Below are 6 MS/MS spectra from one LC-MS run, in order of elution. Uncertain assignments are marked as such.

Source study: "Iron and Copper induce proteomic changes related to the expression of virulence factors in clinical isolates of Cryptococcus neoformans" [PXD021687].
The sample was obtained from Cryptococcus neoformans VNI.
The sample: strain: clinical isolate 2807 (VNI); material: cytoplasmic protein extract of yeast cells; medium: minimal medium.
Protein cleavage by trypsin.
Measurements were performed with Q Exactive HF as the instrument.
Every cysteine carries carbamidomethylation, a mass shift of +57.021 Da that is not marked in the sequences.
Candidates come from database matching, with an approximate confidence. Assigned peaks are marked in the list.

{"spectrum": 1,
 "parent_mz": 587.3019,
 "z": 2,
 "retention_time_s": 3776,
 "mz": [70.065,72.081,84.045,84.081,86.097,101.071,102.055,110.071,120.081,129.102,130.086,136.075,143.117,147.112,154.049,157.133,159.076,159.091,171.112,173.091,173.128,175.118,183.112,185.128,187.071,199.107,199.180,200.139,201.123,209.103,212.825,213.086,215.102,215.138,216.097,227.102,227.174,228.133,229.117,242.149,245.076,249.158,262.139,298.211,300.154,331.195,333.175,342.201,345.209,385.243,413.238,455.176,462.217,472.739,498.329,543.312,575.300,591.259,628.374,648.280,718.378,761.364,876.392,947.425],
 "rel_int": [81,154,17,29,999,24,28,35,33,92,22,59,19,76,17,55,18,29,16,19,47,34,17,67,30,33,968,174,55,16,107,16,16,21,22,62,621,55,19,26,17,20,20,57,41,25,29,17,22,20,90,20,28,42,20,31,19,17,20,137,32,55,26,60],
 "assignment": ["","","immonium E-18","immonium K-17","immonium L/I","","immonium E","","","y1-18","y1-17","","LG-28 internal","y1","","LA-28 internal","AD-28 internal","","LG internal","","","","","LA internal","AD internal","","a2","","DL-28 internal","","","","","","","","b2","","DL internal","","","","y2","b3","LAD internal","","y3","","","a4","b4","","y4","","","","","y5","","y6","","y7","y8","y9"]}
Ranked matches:
1) LLADLGEEADK (confidence 99%)
Calculated monoisotopic mass: 1172.5925 Da | Precursor mass error: -2.8 ppm | Explained intensity: 73% | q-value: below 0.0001 | Organism: Cryptococcus neoformans

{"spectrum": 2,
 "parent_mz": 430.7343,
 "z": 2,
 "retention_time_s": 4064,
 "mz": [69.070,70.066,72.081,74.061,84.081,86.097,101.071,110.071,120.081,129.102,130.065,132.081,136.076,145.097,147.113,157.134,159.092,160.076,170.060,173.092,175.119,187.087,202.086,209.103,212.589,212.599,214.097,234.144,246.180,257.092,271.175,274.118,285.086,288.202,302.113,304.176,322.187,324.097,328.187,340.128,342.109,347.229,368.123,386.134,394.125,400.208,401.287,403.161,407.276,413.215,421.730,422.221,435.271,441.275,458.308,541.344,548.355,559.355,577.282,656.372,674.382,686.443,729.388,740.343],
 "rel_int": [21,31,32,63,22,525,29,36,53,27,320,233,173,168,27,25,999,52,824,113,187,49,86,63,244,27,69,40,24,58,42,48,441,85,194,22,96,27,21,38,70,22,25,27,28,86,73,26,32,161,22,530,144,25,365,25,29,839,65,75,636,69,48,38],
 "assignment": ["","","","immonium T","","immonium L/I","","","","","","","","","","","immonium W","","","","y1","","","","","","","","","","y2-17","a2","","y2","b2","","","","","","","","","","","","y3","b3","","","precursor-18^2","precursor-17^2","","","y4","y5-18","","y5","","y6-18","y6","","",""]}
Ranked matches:
1) WDTGLIR (confidence 99%)
Calculated monoisotopic mass: 859.4552 Da | Precursor mass error: -1.3 ppm | Explained intensity: 52% | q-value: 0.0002 | Organism: Cryptococcus neoformans

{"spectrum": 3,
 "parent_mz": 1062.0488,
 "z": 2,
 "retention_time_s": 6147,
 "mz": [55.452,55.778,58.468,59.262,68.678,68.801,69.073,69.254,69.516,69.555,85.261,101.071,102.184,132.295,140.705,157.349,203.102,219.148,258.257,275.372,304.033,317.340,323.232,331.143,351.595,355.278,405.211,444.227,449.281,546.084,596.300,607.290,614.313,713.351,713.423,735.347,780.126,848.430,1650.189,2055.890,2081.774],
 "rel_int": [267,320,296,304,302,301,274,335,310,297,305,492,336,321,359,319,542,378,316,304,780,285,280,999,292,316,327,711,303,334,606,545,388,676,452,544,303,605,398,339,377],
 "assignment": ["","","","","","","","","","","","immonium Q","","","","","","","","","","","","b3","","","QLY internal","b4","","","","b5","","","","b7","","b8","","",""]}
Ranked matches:
1) MAQLYAGIPYTTPINTVNR (confidence 90%)
Calculated monoisotopic mass: 2122.0881 Da | Precursor mass error: -2.4 ppm | Explained intensity: 26% | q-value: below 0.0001 | Organism: Cryptococcus neoformans

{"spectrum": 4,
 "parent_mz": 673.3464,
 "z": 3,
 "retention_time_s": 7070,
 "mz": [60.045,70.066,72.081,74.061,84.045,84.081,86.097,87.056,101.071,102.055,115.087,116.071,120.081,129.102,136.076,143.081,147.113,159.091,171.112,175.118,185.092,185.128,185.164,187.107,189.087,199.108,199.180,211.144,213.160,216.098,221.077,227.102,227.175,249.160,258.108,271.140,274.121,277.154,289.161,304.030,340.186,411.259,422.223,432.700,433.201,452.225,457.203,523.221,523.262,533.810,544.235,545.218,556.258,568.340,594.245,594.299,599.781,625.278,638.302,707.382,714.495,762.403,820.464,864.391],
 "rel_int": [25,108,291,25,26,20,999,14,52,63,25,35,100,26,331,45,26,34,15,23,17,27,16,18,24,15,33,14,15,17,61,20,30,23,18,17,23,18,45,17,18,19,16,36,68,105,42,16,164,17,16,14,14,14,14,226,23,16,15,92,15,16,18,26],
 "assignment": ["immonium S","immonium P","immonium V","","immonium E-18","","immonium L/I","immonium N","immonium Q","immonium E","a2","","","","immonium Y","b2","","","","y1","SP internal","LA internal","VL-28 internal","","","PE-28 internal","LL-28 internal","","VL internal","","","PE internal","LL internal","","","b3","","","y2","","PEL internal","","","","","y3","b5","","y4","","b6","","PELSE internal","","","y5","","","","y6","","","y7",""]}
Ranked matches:
1) AAQDASPELSEVLLAAYNR (confidence 99%)
Calculated monoisotopic mass: 2017.0116 Da | Precursor mass error: +2.8 ppm | Explained intensity: 78% | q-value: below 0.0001 | Organism: Cryptococcus neoformans
Apparently also in the isolation window: TSSPILYILYPESETSSK, charge 3, m/z 672.34; its peaks: y1 147.113, b2 189.087, y4 422.223, y6 638.302, b7 762.403, y8 864.391

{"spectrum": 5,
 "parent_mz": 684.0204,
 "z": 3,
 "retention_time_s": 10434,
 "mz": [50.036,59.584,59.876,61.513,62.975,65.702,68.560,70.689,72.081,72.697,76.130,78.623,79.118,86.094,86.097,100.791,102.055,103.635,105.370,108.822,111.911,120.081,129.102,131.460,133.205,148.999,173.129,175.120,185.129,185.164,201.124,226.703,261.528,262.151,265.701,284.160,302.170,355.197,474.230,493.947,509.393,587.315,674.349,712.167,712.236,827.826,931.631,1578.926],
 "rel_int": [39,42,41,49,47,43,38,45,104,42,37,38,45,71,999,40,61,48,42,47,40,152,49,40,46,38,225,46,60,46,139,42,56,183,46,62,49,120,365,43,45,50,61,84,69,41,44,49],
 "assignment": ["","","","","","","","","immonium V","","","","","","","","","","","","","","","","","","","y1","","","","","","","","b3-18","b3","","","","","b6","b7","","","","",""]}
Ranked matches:
1) TTVPSTSKPASGSATTTSAAAR (confidence 60%)
2) none of these (confidence 40%)

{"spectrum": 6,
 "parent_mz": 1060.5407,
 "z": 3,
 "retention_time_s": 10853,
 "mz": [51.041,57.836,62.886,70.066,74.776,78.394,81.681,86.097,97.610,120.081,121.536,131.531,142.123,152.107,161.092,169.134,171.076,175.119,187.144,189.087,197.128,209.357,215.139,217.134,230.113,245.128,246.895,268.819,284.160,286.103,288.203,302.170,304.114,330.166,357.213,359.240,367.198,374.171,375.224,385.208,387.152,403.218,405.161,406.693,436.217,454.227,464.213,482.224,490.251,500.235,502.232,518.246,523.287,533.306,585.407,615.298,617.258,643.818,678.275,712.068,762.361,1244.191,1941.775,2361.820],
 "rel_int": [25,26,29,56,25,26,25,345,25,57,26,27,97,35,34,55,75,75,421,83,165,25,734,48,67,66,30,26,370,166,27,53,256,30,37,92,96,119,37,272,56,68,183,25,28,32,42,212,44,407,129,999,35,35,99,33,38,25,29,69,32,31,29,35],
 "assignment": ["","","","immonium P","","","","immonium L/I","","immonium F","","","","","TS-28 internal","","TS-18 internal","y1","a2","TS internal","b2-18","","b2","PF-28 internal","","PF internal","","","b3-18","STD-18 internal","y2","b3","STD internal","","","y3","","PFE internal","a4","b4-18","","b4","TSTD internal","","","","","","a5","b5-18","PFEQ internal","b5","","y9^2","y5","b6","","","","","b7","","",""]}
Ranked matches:
1) LTSTDPFEQPYINLNFFSHDLDLIALR (confidence 90%)
Calculated monoisotopic mass: 3178.5975 Da | Precursor mass error: +0.9 ppm | Explained intensity: 80% | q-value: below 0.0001 | Organism: Cryptococcus neoformans